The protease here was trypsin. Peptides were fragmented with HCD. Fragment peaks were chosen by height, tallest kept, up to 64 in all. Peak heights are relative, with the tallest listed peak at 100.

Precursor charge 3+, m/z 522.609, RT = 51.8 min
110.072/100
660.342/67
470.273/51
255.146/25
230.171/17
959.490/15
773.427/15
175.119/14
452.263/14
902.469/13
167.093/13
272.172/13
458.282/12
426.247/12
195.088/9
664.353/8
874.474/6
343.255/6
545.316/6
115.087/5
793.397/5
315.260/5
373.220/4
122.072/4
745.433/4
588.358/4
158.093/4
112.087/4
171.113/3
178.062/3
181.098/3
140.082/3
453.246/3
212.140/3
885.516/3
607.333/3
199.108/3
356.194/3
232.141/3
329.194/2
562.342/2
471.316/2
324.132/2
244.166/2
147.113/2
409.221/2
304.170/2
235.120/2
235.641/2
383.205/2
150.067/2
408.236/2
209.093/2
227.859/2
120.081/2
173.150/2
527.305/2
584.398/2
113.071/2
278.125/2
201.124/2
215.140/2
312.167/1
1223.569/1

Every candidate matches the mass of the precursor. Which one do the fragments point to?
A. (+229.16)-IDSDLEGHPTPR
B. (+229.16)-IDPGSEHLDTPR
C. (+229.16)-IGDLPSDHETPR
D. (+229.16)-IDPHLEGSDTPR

Final answer: A, (+229.16)-IDSDLEGHPTPR.

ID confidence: 99%
Peak annotations: imm(H) = 110.072, b4 = 660.342, y4 = 470.273, y2-NH3 = 255.146, tag ion = 230.171, b7 = 959.490, b5 = 773.427, y1 = 175.119, y4-H2O = 452.263, b6 = 902.469, GH-CO internal = 167.093, y2 = 272.172, b2 = 458.282, GH internal = 195.088, y6 = 664.353, a6 = 874.474, b1 = 343.255, b3 = 545.316, y7 = 793.397, a1 = 315.260, y3 = 373.220, a5 = 745.433, y1-NH3 = 158.093, imm(R-NH3) = 112.087, PT-CO internal = 171.113, PT-H2O internal = 181.098, y4-NH3 = 453.246, y5 = 607.333, PT internal = 199.108, y3-NH3 = 356.194, EGH internal = 324.132, y5++ = 304.170, HP internal = 235.120, y4++ = 235.641, b3-H2O = 527.305, y11 = 1223.569